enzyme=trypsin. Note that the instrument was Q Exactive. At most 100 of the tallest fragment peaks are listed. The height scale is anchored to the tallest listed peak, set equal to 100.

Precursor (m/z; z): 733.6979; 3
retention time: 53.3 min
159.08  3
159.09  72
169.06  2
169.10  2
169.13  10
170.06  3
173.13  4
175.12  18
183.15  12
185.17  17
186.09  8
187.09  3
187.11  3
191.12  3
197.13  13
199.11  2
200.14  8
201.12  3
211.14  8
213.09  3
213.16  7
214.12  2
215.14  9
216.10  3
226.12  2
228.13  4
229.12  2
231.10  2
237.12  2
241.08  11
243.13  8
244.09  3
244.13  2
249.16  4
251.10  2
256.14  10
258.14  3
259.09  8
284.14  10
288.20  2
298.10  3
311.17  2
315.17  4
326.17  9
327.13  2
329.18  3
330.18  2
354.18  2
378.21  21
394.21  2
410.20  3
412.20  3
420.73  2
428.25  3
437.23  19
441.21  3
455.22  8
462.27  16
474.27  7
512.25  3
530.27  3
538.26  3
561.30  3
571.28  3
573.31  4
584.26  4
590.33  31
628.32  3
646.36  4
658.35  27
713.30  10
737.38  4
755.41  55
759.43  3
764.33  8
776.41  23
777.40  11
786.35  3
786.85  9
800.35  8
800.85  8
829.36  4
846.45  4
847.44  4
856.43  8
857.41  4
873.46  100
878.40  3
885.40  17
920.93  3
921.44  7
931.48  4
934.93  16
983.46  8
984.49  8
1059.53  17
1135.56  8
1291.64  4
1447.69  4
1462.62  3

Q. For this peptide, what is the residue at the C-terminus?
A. Arginine [R].

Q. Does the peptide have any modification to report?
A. No.

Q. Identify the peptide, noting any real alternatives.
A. IVGGTPVEEEEWPWQSSLR, probability 99%

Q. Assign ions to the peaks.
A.
| m/z | ion |
|---|---|
| 159.09 | Imm-W |
| 175.12 | y1 |
| 185.17 | a2 |
| 213.16 | b2 |
| 214.12 | VGG internal |
| 216.10 | GGT internal |
| 288.20 | y2 |
| 315.17 | VGGT internal |
| 326.17 | PVE internal |
| 412.20 | PWQ internal |
| 428.25 | b5 |
| 437.23 | y7²⁺ |
| 455.22 | PVEE internal |
| 462.27 | y4 |
| 530.27 | y8²⁺ |
| 573.31 | y5-NH3 |
| 584.26 | PVEEE internal |
| 590.33 | y5 |
| 713.30 | PVEEEE internal |
| 776.41 | y6 |
| 829.36 | y13-NH3²⁺ |
| 856.43 | y7-NH3 |
| 873.46 | y7 |
| 1059.53 | y8 |

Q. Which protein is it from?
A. Transmembrane protease serine 11E (Tmprss11e, Q5S248), residues 192 to 210.